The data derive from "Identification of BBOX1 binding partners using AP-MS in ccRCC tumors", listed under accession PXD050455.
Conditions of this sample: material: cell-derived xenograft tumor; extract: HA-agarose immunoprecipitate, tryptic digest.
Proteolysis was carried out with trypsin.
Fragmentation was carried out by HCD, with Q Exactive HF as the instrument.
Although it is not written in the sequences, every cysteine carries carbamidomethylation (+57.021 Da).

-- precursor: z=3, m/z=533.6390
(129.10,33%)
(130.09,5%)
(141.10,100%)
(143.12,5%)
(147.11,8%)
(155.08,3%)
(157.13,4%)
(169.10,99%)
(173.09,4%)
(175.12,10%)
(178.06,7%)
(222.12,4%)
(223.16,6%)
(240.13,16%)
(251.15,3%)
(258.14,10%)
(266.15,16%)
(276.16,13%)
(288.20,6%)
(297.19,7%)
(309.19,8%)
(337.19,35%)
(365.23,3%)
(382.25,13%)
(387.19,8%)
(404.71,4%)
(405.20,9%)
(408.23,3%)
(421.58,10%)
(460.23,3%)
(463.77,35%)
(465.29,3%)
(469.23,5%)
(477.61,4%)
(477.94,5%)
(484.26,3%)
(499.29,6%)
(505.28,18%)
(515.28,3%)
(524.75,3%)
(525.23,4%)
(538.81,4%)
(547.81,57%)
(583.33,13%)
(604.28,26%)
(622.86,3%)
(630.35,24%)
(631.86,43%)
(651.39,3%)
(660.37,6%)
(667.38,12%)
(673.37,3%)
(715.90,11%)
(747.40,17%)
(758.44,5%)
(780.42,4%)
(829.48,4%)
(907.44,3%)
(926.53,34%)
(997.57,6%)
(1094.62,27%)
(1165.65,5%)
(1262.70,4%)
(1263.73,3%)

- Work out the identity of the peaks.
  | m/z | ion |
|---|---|
| 147.11 | y1 |
| 276.16 | y2 |
| 405.20 | y3 |
| 630.35 | y5 |
| 758.44 | y6 |
| 829.48 | y7 |
| 926.53 | y8 |
| 463.77 | y8(2+) |
| 997.57 | y9 |
| 499.29 | y9(2+) |
| 1094.62 | y10 |
| 547.81 | y10(2+) |
| 1165.65 | y11 |
| 583.33 | y11(2+) |
| 1262.70 | y12 |
| 631.86 | y12(2+) |
| 667.38 | y13(2+) |
| 715.90 | y14(2+) |
| 477.61 | y14(3+) |
| 169.10 | b2 |
| 266.15 | b3 |
| 337.19 | b4 |
| 505.28 | b6 |
| 673.37 | b8 |
| 129.10 | y1-18 |
| 130.09 | y1-17 |
| 258.14 | y2-18 |
| 387.19 | y3-18 |
| 515.28 | y4-18 |
| 538.81 | y10-18(2+) |
| 622.86 | y12-18(2+) |
| 141.10 | a2 |
| 309.19 | a4 |
| 240.13 | int APA |
| 297.19 | int PAK |
| 477.94 | y14(3+)+i |

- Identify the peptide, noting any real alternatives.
  1) PAPAPAPAPAKPKEEK (fairly high, 90%)